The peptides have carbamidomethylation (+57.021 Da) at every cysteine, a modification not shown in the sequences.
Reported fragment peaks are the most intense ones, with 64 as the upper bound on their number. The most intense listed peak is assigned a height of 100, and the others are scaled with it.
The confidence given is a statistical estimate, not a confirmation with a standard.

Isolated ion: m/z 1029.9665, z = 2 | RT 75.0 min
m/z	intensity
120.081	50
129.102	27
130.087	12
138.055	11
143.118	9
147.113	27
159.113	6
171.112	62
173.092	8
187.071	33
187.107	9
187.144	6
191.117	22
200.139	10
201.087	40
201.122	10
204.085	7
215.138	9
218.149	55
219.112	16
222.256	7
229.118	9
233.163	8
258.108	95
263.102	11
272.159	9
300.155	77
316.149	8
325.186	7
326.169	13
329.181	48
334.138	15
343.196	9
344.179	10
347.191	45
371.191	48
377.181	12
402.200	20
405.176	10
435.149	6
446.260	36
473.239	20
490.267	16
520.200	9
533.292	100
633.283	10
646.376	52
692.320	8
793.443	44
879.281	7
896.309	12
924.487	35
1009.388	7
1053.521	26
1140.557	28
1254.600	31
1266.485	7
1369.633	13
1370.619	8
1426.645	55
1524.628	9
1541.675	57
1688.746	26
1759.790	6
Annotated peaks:
  120.081 immonium F
  129.102 y_1-H2O
  130.087 y_1-NH3
  143.118 a_2
  147.113 y_1
  159.113 int(SV-CO)
  171.112 b_2
  173.092 int(EA-CO)
  187.071 int(GE)
  187.107 int(SV)
  191.117 int(AF-CO)
  200.139 y_2-H2O
  201.087 int(EA)
  201.122 y_2-NH3
  218.149 y_2
  219.112 int(AF)
  229.118 int(VE)
  258.108 int(GEA)
  263.102 int(FD)
  272.159 a_3
  300.155 b_3
  316.149 int(SVE)
  329.181 y_3-H2O
  334.138 int(AFD)
  343.196 a_4
  347.191 y_3
  371.191 b_4
  405.176 int(GEAF)
  435.149 int(FDGD)
  446.260 y_4
  533.292 y_5
  633.283 b_6
  646.376 y_6
  793.443 y_7
  924.487 y_8
  1053.521 y_9
  1140.557 y_10
  1254.600 y_11
  1266.485 b_12
  1369.633 y_12
  1426.645 y_13
  1541.675 y_14
  1688.746 y_15
  1759.790 y_16
Putative peptide: LGEAFDGDNSEMFLSVEAK [firm]
Mods: none
Calculated mass: 2057.9252 Da
Share of listed intensity explained: 86%
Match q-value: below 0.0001
Source protein: Beta/gamma crystallin domain-containing protein 3 (Crybg3, Q80W49)
Neutral mass: 2057.918 Da
Order taken from the database: L1-G2

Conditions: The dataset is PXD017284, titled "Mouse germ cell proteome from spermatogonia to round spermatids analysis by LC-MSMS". The sample was sourced from Mus musculus. Experimental condition: material: male germ cells; time: round spermatids; fraction: fraction 1. Digestion of the proteins employed trypsin. Run on Q Exactive HF, fragmented with HCD.